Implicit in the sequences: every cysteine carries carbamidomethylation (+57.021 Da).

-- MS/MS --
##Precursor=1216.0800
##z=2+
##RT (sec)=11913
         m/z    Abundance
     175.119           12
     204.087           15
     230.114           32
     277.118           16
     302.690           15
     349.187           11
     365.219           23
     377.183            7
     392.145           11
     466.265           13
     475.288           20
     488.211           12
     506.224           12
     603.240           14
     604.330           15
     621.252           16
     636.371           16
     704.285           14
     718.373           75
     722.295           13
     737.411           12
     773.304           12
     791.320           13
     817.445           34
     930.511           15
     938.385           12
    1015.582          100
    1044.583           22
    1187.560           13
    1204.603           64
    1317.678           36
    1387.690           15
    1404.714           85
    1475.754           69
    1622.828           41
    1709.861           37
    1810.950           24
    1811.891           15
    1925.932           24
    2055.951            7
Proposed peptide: TGAFEDTSFASLCNLVNENTLK (confidence 0.99)
PTMs: only the fixed ones
Precursor mass error: +3.3 ppm
Taxon: Homo sapiens
Order not fixed by the main ion series: T1-A3, C13-L15, N19-K22
Peak assignments:
- 475.288: y4
- 604.330: y5
- 718.373: y6
- 817.445: y7
- 1204.603: y10
- 1317.678: y11
- 1404.714: y12
- 1475.754: y13
- 1622.828: y14
- 1709.861: y15
- 1925.932: y17
- 230.114: b3
- 377.183: b4
- 506.224: b5
- 621.252: b6
- 722.295: b7
- 1187.560: y10-NH3
- 1387.690: y12-NH3
- 488.211: b5-H2O
- 603.240: b6-H2O
- 704.285: b7-H2O
- 791.320: b8-H2O
- 938.385: b9-H2O
- 349.187: a4
- 277.118: internal FE
- 392.145: internal FED

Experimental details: Species of origin: Homo sapiens. Sample details: strain: OVISE; material: cultured cells; genotype: ARID1A mutant with tet-inducible wild-type ARID1A; treatment: vehicle (DMSO); time: 96 h; medium: RPMI 1640 with 10% fetal calf serum. Frag. method: HCD.